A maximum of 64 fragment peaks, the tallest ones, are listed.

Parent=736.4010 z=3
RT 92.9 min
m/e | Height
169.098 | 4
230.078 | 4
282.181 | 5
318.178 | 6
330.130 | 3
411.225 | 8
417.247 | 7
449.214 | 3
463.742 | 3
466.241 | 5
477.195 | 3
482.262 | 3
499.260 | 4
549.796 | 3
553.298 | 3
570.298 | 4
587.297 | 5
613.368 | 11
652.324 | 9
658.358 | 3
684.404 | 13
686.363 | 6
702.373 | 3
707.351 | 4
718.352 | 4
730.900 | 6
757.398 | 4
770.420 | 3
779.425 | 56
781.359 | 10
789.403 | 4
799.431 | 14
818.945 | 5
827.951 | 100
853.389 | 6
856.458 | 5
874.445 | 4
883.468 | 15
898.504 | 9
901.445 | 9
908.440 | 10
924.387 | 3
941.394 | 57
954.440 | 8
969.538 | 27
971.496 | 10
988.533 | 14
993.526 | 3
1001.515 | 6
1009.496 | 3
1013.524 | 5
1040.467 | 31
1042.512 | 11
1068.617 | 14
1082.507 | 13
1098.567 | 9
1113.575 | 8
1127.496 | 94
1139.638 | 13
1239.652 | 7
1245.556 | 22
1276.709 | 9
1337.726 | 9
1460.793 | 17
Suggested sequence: AAPALEPPPSHAVAVDAPVVGGGK
Estimated probability: 99%
PTMs: none | Molecular formula: C99H159N27O30 | Monoisotopic mass: 2206.1746 Da | Error: +3.0 ppm | Measured neutral mass: 2206.181 Da
Peak annotations: 318.178 (y4+), 417.247 (y5+), 613.368 (y7+), 684.404 (y8+), 799.431 (y9+), 898.504 (y10+), 969.538 (y11+), 1068.617 (y12+), 1139.638 (y13+), 1276.709 (y14+), 1460.793 (y16+), 730.900 (y16++), 779.425 (y17++), 827.951 (y18++), 553.298 (b6+), 570.298 (b12++), 770.420 (y17-H2O++), 818.945 (y18-H2O++), 883.468 (y19-H2O++), 993.526 (b22-H2O++), 169.098 (int. AP), 282.181 (int. PAL), 411.225 (int. PALE), 587.297 (int. PPPSHA)

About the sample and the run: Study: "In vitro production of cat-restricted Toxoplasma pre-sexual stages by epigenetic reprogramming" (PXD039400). Organisms in this study: Homo sapiens and Toxoplasma gondii RH. The study tests whether the transcription factors AP2XII-1 and AP2XI-2 repress merozoite genes in Toxoplasma tachyzoites. Human fibroblasts were infected with an RH strain in which both factors carry auxin-inducible degrons. The cells were treated with indole-3-acetic acid for 24, 32 or 48 h or mock-treated, and whole-proteome changes were measured in three biological replicates per condition. Recorded for this sample: strain: RH AP2XII-1 mAID / AP2XI-2 mAID; material: infected human foreskin fibroblast cells; genotype: AP2XII-1 and AP2XI-2 conditional double knockdown (auxin-inducible degron); treatment: indole-3-acetic acid (AP2 depletion); time: 48 h; medium: DMEM with 10% fetal bovine serum. Digest: trypsin. Mass spectrometer: Q Exactive HF.